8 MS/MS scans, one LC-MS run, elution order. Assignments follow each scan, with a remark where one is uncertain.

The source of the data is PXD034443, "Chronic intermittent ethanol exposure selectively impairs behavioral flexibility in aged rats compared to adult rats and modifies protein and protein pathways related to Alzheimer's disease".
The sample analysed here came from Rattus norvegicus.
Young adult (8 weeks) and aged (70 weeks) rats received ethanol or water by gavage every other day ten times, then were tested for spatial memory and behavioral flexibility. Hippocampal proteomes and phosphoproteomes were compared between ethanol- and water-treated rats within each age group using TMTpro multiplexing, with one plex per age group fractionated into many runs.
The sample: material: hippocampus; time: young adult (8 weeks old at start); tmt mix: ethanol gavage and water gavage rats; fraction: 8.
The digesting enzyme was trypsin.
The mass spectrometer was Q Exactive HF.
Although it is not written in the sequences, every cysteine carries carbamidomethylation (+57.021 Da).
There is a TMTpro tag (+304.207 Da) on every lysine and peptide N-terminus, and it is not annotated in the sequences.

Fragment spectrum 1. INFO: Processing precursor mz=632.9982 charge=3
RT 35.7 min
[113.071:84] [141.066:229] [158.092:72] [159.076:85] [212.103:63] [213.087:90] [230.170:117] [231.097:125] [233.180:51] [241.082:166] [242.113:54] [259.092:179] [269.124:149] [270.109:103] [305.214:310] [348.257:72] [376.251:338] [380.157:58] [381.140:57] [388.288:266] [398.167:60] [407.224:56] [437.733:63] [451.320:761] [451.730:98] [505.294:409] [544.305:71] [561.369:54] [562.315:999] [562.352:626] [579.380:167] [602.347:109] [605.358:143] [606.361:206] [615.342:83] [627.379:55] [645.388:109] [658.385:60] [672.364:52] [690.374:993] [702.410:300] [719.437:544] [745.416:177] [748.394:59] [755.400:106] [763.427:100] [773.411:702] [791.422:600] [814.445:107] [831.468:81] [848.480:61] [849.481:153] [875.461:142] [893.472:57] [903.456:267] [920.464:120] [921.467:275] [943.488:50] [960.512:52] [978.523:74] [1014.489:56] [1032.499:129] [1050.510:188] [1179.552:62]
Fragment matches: internal-GT(-h2o)-CO 113.07, internal-GT(-h2o) 141.07, internal-GT 159.08, internal-T(-h2o)Q 212.10, internal-TE-H2O 213.09, internal-TE 231.10, internal-EE-H2O 241.08, internal-EE 259.09, internal-GT(-h2o)Q 269.12, internal-EGT(-h2o) 270.11, whole tag 305.21, a1+ 348.26, b1+ 376.25, internal-EGT(-h2o)Q 398.17, y1+ 451.32, b2+ 505.29, b3-H2O+ 544.31, y2-H2O+ 561.37, b3+ 562.32, y2-NH3+ 562.35, y2+ 579.38, b4-H2O+ 615.34, y3-NH3+ 645.39, b5-H2O+ 672.36, b5+ 690.37, y4-NH3+ 702.41, y4+ 719.44, a6+ 763.43, b6-H2O+ 773.41, b6+ 791.42, y5+ 848.48, b7+ 920.46
Peptide matches:
  AEGAGTEEEGT(-h2o)QK: 0.90
Modified residues: dehydration on T11; Organism: Rattus norvegicus

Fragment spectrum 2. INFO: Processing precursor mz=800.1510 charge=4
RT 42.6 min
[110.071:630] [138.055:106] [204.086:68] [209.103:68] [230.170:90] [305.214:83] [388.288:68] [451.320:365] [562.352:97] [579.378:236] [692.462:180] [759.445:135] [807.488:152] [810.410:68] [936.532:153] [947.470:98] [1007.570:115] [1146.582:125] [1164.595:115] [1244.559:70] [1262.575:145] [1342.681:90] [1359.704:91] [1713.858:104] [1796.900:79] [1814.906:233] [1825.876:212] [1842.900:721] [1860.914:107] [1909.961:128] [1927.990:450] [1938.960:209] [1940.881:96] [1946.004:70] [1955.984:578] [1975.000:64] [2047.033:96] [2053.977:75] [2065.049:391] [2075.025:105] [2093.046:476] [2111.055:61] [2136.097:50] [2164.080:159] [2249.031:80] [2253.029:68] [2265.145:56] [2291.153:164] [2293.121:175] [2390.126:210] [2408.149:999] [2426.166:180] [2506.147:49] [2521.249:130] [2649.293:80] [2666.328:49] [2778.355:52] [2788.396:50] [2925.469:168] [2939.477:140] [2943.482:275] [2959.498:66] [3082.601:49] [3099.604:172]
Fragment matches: H immonium 110.07, internal-HA 209.10, whole tag 305.21, y1+ 451.32, y2-NH3+ 562.35, y2+ 579.38, y3+ 692.46, b4-H3PO4+ 759.45, y4+ 807.49, y5+ 936.53, y6+ 1007.57, b8-H3PO4+ 1146.58, b8+ 1244.56, b10-H3PO4+ 1359.70, b13-H3PO4+ 1713.86, b14-H3PO4+ 1842.90, b14+ 1940.88, b15-H3PO4+ 1955.98, b15+ 2053.98, b16-H3PO4+ 2093.05, b17-H3PO4+ 2164.08, b18-H3PO4+ 2293.12, b19-H3PO4+ 2408.15, b19+ 2506.15, b20-H3PO4+ 2521.25, b21-H3PO4+ 2649.29
Peptide matches:
  RTQS(ph)SGQDGRPQEELHAEDLQK: 0.45
  RTQSS(ph)GQDGRPQEELHAEDLQK: 0.35
  RT(ph)QSSGQDGRPQEELHAEDLQK: 0.10
Organism: Rattus norvegicus

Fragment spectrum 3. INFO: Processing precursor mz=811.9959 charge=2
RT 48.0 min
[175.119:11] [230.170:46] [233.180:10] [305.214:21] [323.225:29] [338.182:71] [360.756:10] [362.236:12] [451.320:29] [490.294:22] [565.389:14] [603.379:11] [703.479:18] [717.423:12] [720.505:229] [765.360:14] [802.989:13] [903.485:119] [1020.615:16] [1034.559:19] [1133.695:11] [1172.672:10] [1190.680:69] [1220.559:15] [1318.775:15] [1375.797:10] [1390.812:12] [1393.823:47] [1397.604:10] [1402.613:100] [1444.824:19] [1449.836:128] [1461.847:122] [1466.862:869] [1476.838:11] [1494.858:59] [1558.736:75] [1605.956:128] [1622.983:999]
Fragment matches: whole tag 305.21, b1+ 362.24, y1+ 451.32, b2+ 490.29, b3+ 603.38, y3-NH3+ 703.48, b4+ 717.42, y3+ 720.51, precursor-H2O++ 802.99, b6+ 903.49, y6+ 1020.62, y7+ 1133.70, b8+ 1172.67, precursor+ 1622.98
Peptide matches:
  GQLNADLRK: 0.90
Modified residues: only the fixed ones; Cleavage: one end was not made by the enzyme

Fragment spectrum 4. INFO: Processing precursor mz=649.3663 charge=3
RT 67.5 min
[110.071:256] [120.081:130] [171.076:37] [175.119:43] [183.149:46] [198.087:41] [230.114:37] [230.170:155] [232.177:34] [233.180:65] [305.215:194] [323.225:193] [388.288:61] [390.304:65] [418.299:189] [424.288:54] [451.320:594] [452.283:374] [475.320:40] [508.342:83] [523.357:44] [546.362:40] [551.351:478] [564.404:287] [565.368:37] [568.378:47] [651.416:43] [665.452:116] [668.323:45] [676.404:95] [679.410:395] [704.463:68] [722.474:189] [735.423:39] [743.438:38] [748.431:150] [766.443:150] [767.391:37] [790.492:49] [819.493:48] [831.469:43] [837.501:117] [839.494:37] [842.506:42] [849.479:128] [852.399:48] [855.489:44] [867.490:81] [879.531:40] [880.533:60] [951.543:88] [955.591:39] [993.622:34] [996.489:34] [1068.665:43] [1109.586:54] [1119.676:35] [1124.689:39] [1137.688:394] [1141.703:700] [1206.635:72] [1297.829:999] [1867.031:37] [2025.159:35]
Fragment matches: F immonium 120.08, internal-TQ 230.11, whole tag 305.22, a1+ 424.29, y1+ 451.32, b1+ 452.28, a2+ 523.36, b2+ 551.35, y2+ 564.40, a3+ 651.42, y3+ 665.45, b3+ 679.41, y4-H2O+ 704.46, y4+ 722.47, b4-H2O+ 748.43, b4+ 766.44, y5-H2O+ 819.49, y5+ 837.50, a5+ 839.49, b5-H2O+ 849.48, b5+ 867.49, y6+ 951.54, b7+ 1109.59
Peptide matches:
  FVQSTQNN(deam)GTLK: 0.90
Modified residues: deamidation on N8; Organism: Rattus norvegicus

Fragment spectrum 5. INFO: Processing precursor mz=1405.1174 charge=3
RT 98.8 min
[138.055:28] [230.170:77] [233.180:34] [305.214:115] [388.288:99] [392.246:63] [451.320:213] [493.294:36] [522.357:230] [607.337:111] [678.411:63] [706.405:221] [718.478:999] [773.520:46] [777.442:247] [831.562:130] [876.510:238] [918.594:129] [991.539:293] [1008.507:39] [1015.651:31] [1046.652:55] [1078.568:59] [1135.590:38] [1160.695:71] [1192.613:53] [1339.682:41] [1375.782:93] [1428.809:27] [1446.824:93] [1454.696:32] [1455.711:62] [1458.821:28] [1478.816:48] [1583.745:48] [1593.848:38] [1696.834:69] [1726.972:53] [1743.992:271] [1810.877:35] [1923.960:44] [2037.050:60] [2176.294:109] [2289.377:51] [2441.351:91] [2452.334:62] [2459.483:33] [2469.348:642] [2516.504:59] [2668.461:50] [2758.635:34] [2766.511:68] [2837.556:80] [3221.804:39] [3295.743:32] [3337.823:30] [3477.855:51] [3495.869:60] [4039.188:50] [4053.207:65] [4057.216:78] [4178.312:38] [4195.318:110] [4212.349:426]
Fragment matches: whole tag 305.21, b1+ 392.25, y1+ 451.32, b2+ 493.29, y2+ 522.36, b3+ 607.34, a4+ 678.41, b4+ 706.41, y4+ 718.48, b5+ 777.44, y5+ 831.56, b6+ 876.51, y6+ 918.59, b7+ 991.54, y7+ 1046.65, b8+ 1078.57, b9+ 1135.59, y8+ 1160.70, b10+ 1192.61, b11+ 1339.68, y10+ 1375.78, y11-H2O+ 1428.81, y11+ 1446.82, b12+ 1454.70, b12+ 13C 1455.71, b13+ 1583.75, b14+ 1696.83, y14-NH3+ 1726.97, y14+ 1743.99, b16+ 1810.88, b17+ 1923.96, b18+ 2037.05, y15+ 2176.29, y16+ 2289.38, a19+ 2441.35, b19-NH3+ 2452.33, y18+ 2459.48, b19+ 2469.35, y19+ 2516.50, y21+ 2758.64, b22+ 2766.51, b23+ 2837.56, y26+ 3221.80, b29-NH3+ 3477.86, precursor+ 4212.35
Peptide matches:
  STNVAVDSGGFDELGGLLKPTVASQNQSLPVAK picked at isotope +1: 0.99
Modified residues: only the fixed ones; Organism: Rattus norvegicus

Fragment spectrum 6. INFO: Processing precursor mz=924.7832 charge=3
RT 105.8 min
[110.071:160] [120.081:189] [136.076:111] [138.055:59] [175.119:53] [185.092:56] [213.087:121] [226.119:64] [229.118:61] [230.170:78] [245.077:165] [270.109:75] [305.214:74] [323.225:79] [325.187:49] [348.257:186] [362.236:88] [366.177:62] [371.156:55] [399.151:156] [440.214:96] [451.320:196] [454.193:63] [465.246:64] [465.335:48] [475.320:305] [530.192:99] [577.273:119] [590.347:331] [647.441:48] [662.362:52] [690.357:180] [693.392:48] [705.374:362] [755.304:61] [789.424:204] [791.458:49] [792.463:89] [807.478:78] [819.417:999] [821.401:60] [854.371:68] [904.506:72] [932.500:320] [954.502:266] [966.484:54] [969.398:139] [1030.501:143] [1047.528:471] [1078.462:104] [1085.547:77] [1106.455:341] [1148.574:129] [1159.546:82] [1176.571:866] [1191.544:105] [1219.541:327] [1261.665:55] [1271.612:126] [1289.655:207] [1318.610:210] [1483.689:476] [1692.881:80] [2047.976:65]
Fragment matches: H immonium 110.07, F immonium 120.08, internal-PD-CO 185.09, internal-PD 213.09, internal-PQ 226.12, internal-ID 229.12, internal-DE 245.08, internal-PDG 270.11, whole tag 305.21, internal-PQV 325.19, b1+ 362.24, internal-DHL 366.18, internal-PDGE 399.15, internal-PQVD 440.21, internal-VDHL 465.25, b2+ 475.32, internal-PDGEM 530.19, internal-PQVDH 577.27, b3+ 590.35, internal-PQVDHL 690.36, b4+ 705.37, b5+ 819.42, a6+ 904.51, b6+ 932.50, y8+ 954.50, b7-NH3+ 1030.50, b7+ 1047.53, y9+ 1085.55, a8+ 1148.57, b8-NH3+ 1159.55, b8+ 1176.57, a9+ 1261.67, y11+ 1271.61, b9+ 1289.66, y13+ 1483.69
Peptide matches:
  GIDDNLDEIPDGEMPQVDHLVF: 0.99
Modified residues: only the fixed ones; Organism: Rattus norvegicus; Cleavage: one end was not made by the enzyme

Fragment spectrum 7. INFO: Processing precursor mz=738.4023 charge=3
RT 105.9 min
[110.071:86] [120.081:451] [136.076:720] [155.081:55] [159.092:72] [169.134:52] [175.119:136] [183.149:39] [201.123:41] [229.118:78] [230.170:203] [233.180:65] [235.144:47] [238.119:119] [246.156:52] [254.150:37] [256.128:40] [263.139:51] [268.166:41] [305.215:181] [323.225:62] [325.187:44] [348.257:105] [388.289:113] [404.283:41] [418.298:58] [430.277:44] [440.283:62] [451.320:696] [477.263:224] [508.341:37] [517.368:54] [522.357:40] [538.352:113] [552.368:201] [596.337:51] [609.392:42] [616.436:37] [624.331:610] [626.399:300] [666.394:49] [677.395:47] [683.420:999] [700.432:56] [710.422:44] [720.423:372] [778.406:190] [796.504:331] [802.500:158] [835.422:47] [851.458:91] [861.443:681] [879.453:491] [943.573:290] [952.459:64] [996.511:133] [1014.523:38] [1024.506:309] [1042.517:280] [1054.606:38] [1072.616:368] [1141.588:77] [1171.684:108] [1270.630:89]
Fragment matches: F immonium 120.08, Y immonium 136.08, internal-PG 155.08, y1+ 175.12, internal-VE-CO 201.12, internal-VE 229.12, internal-YV-CO 235.14, internal-PGT-H2O 238.12, y2+ 246.16, internal-GPV 254.15, internal-PGT 256.13, internal-YV 263.14, internal-LGP 268.17, whole tag 305.22, internal-GPVA 325.19, y4+ 430.28, b2+ 477.26, a3+ 596.34, b3+ 624.33, y6+ 626.40, y7-NH3+ 666.39, y7+ 683.42, b5+ 778.41, y8+ 796.50, a6+ 851.46, b6-H2O+ 861.44, b6+ 879.45, y9+ 943.57, a7+ 1014.52, b7-H2O+ 1024.51, b7+ 1042.52, y10-H2O+ 1054.61, y10+ 1072.62, b8+ 1141.59, y11+ 1171.68, b9+ 1270.63
Peptide matches:
  GDFPGTYVEFLGPVALAR: 0.99
Modified residues: only the fixed ones; Organism: Rattus norvegicus

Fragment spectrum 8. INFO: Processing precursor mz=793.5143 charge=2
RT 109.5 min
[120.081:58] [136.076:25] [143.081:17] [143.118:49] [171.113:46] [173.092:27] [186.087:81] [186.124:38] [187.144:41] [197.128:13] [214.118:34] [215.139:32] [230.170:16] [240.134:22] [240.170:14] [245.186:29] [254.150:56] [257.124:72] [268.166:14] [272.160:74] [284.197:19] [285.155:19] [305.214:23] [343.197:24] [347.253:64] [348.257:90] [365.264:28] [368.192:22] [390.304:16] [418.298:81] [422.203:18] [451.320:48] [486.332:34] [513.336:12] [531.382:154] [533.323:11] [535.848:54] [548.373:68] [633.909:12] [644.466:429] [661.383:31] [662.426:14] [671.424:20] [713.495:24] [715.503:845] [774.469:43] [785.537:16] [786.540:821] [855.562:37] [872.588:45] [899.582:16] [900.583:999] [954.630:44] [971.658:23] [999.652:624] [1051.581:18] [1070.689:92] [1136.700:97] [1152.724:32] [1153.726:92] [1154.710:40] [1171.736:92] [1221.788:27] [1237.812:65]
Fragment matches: internal-AA 143.08, internal-VA-CO 143.12, internal-VA 171.11, internal-AT 173.09, internal-AN 186.09, internal-NV-CO 186.12, internal-TL-CO 187.14, internal-TL-H2O 197.13, internal-NV 214.12, internal-TL 215.14, y2+ 245.19, internal-VAT-H2O 254.15, internal-AAN 257.12, internal-VAT 272.16, y3-H2O+ 284.20, internal-ANV 285.16, whole tag 305.21, internal-ATLG 343.20, a1+ 390.30, b1+ 418.30, b2+ 531.38, b3+ 644.47, b4+ 715.50, b5+ 786.54, a6+ 872.59, b6+ 900.58, a7+ 971.66, b7+ 999.65, b8+ 1070.69, b9-H2O+ 1153.73, b9-NH3+ 1154.71, b9+ 1171.74
Peptide matches:
  LLLAANVATLGLL: 0.99
Modified residues: only the fixed ones; Organism: Rattus norvegicus; Cleavage: one end was not made by the enzyme